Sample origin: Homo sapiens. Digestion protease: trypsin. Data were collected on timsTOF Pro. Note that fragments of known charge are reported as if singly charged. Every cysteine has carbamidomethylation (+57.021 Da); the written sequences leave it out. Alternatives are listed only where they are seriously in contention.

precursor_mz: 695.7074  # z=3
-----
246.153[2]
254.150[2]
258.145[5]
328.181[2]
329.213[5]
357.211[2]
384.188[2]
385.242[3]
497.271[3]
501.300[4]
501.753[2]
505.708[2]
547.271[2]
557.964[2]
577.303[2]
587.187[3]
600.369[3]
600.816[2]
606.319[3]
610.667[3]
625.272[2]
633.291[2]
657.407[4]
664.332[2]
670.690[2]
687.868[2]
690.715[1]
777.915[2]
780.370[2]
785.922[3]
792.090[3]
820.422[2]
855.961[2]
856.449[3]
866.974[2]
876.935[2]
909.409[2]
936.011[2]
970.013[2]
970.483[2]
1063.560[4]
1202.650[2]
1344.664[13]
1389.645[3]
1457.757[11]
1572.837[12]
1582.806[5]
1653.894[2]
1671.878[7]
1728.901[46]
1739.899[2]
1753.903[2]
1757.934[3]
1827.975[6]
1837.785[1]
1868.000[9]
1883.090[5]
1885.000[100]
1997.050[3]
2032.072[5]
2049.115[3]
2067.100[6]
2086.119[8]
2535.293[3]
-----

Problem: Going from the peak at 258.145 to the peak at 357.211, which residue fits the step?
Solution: Observed difference: 99.066. Matching residue: valine (V). Residue mass: 99.068.

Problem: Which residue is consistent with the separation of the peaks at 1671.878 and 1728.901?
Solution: The gap is 57.023, which matches glycine (G), residue mass 57.021.

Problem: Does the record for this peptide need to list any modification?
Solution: No, there is none to report.

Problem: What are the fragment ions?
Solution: 501.300 is y5 | 657.407 is y6 +R | 1063.560 is y10 | 600.816 is y11++ +H | 1344.664 is y13 +SG | 1457.757 is y14 +L | 785.922 is y15++ +L | 1671.878 is y16 +T | 1728.901 is y17 +G | 1827.975 is y18 +V | 1885.000 is y19 +G | 258.145 is b3 +SIG | 357.211 is b4 +V | 970.013 is b20++ | 664.332 is y13-NH3++ | 1653.894 is y16-H2O | 855.961 is y17-H2O++ | 856.449 is y17-NH3++ | 1868.000 is y19-NH3 | 497.271 is b6-H2O

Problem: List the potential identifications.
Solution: SIGVGTLLSGHSGFDRPSAVK, confident, 99%

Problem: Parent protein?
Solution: KN motif and ankyrin repeat domain-containing protein 1 (KANK1, Q14678), residues 735 to 755.